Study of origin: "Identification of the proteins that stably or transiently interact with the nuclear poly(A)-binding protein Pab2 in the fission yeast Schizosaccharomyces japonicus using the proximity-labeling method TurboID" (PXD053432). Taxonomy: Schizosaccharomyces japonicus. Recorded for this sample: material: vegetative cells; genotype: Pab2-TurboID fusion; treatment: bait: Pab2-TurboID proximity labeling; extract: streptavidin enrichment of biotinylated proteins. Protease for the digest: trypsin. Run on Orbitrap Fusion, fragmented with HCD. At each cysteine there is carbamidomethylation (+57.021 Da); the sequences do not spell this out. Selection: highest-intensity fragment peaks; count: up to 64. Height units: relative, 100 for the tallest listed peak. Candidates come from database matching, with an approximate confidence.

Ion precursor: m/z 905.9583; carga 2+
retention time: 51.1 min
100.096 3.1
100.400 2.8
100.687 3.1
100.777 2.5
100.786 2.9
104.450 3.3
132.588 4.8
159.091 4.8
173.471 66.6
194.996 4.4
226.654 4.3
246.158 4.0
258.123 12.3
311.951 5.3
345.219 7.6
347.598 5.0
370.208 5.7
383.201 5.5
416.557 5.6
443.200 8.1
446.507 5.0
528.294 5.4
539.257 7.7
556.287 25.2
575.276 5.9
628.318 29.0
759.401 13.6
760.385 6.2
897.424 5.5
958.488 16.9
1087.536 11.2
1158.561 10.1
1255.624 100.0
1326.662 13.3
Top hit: WALNAPAEAQAIDDAVR
Assignment confidence: almost certain
Mods: none
Error: +0.6 ppm
Explained intensity: 60%
Cleavages seen: 7 of 16
Species: Schizosaccharomyces japonicus
Marked peaks: 159.091 (imm W), 258.123 (b2), 370.208 (int ALNA), 528.294 (a5), 539.257 (b5-NH3), 556.287 (b5), 575.276 (y5), 628.318 (y12++), 759.401 (y7), 958.488 (y9), 1087.536 (y10), 1255.624 (y12), 1326.662 (y13)